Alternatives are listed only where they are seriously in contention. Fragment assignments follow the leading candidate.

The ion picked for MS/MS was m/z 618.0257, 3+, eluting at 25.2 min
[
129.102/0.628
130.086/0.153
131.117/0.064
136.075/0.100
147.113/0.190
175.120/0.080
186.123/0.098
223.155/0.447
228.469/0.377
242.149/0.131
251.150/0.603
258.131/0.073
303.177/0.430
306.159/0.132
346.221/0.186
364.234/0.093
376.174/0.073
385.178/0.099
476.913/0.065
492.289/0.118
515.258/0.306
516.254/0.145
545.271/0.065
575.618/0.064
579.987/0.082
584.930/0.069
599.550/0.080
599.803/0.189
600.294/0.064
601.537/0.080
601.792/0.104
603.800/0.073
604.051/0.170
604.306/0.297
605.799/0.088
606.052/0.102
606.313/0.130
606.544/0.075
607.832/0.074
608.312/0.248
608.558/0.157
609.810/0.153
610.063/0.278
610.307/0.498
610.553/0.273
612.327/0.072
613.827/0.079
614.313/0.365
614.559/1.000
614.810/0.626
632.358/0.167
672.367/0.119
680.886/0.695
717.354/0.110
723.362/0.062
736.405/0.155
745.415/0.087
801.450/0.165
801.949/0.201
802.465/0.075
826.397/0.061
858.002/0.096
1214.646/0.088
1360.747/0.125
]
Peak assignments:
y1 147.113
y7 745.415
y12++ 632.358
y13 1360.747
y13++ 680.886
y15++ 801.450
y16++ 858.002
b2 251.150
b3 364.234
b4 492.289
y1-H2O 129.102
y1-NH3 130.086
y13-NH3++ 672.367
y14-NH3++ 736.405
b3-H2O 346.221
a2 223.155
y15++ M+1 801.949
Potential peptides:
1) HLLQPPPRPAQPTSGKK (highly likely)
Modified residues: none
Elemental formula: C83H138N26O22
Precursor error: +4.0 ppm
Explained intensity: 34%
Cleavages seen: 7 of 16
Protein match: Integrator complex subunit 9 (INTS9, Q9NV88)
Order taken from the database: P6-A10, Q11-K16

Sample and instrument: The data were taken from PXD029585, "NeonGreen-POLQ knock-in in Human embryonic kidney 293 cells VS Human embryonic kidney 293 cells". Organism(s): Homo sapiens. The sample: strain: HEK-293T; material: nuclear extract; extract: mNeonGreen-Trap immunoprecipitation. The sample was digested using trypsin. Instrument used: Orbitrap Exploris 480. Fragmentation used: HCD.